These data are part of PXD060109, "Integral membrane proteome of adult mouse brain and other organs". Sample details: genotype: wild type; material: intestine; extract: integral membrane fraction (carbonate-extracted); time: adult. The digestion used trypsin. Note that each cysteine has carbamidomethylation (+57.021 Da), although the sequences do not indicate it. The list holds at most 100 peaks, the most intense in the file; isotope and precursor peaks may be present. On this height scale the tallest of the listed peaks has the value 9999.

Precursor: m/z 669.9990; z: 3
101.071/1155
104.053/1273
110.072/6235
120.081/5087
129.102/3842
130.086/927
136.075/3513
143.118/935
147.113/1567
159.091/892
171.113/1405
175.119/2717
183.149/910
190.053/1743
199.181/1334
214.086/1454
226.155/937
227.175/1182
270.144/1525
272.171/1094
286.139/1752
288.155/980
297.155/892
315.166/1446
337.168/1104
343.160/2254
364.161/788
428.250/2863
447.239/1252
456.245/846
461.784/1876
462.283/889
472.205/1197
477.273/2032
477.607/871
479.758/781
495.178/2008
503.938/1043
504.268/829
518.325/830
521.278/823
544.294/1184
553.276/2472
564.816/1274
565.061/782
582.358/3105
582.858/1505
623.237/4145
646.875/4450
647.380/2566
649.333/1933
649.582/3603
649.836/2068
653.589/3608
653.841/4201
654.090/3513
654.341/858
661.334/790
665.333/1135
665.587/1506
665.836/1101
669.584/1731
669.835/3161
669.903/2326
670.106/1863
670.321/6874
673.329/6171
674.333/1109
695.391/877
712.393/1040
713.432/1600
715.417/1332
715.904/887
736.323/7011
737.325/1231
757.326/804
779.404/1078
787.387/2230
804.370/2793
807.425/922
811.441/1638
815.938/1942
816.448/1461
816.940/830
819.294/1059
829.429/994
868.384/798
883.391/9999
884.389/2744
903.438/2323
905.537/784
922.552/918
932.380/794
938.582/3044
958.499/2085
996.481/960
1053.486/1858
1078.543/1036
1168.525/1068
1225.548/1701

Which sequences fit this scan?
  GKHFELVFM(ox)VMPEHYK (very high, 99%)

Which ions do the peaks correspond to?
immonium M = 104.053; immonium H = 110.072; immonium F = 120.081; y1-H2O = 129.102; y1-NH3 = 130.086; immonium Y = 136.075; y1 = 147.113; y5++ = 337.168; internal-PEH = 364.161; y3 = 447.239; b8++ = 479.758; b9++ = 553.276; y5 = 673.329; y5 M+1 = 674.333; y6 = 804.370; b7 = 811.441; y7 = 903.438
Probably mixed in: LGDGLFLQCCR, 2+, precursor 669.82. Ions: b2 = 171.113; y1 = 175.119; b3 = 286.139; b4 = 343.160; b5 = 456.245; y3 = 495.178; y4 = 623.237; y5 = 736.323; y6 = 883.391; y9 = 1168.525; y10 = 1225.548